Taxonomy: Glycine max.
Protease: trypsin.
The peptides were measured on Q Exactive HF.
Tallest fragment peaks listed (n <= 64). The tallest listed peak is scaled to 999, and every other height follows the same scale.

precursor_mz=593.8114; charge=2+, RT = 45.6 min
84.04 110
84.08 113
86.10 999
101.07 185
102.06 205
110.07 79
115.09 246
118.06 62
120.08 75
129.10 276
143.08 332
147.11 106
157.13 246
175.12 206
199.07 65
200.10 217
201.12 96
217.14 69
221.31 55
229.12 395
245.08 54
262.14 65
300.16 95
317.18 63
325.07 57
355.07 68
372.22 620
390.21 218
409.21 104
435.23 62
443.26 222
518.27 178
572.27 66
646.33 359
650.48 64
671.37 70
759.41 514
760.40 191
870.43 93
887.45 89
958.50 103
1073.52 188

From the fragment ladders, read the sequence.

Precursor: m/z 593.8114; charge: 2+; neutral mass: 1185.608 Da.

Starting from water plus a proton (19.018), the y series reads from the C-terminus:
y1 175.12: +156.10 = R
y3 390.21: +215.09 = a gap consistent with N + T, or Q + S
y4 518.27: +128.06 = Q
y5 646.33: +128.06 = Q
y6 759.41: +113.08 = L/I
y7 887.45: +128.04 = Q
y8 958.50: +71.05 = A
y9 1073.52: +115.02 = D
The gap from the last y ion to the whole peptide (MH+) is 113.10, which corresponds to L/I

From the N-terminus, the b series, with one proton (1.007) as its origin:
b2 229.12: +228.11 = a gap consistent with D + L/I, or E + V, or M + P
b3 300.16: +71.04 = A

Result: LDAQLQQ(215.09 Da)R, incomplete where a mass is shown. L = Leu or Ile.

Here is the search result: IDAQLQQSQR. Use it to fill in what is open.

215.09: SQ, 215.091 by calculation
Its calculated mass is 1185.610 Da, and the precursor gives 1185.608.

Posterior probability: 0.99
Interpreted peaks:
84.04,imm(Q-17)
86.10,imm(L/I)
101.07,imm(Q)
175.12,y1
200.10,internal AQ
201.12,a2
229.12,b2
300.16,b3
390.21,y3
435.23,y7-18(2+)
518.27,y4
646.33,y5
759.41,y6
870.43,y7-17
887.45,y7
958.50,y8
1073.52,y9